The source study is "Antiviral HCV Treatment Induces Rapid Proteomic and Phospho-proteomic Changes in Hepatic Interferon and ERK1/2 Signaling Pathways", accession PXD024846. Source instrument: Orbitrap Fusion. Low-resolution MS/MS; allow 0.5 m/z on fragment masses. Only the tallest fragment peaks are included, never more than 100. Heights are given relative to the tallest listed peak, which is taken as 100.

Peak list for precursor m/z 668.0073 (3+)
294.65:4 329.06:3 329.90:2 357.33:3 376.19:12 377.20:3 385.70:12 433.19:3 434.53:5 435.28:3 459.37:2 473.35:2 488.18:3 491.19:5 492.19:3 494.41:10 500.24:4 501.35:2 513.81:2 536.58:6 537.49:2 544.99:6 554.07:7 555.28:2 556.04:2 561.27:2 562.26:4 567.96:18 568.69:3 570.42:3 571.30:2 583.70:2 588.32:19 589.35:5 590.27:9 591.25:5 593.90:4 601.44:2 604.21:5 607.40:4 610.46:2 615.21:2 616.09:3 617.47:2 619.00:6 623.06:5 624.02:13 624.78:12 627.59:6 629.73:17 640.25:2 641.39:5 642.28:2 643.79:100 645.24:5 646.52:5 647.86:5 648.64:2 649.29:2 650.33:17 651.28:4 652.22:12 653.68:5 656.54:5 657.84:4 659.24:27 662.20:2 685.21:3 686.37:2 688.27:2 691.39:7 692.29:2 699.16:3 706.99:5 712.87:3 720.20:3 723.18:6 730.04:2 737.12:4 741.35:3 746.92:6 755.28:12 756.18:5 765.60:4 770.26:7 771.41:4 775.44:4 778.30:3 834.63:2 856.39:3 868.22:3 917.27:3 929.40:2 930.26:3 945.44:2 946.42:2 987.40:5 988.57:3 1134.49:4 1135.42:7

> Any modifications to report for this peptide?
Yes, the peptide is modified: a TMT 6/10/11-plex tag on the N-terminus, phosphorylation on S10 and a TMT 6/10/11-plex tag on K13.

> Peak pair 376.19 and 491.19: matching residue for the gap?
Between the peaks lies a gap of 115.00, matching aspartate (D), for which the residue mass is 115.03.

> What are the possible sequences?
[TMT6plex]-VNFPENGFLS[Phospho]PDK[TMT6plex]
Certainty: firm, 99%

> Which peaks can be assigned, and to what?
376.19 y1, 377.20 y1 iso1, 385.70 y5-H3PO4^2, 491.19 y2, 494.41 b7^2, 567.96 b8^2, 588.32 y3, 589.35 y3 iso1, 590.27 b3, 624.02 b9^2, 659.24 b10-H3PO4^2 or a4, 755.28 y4, 756.18 y4 iso1, 987.40 b7, 988.57 b7 iso1, 1134.49 b8

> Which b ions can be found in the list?
b3, b7, b8 and b9.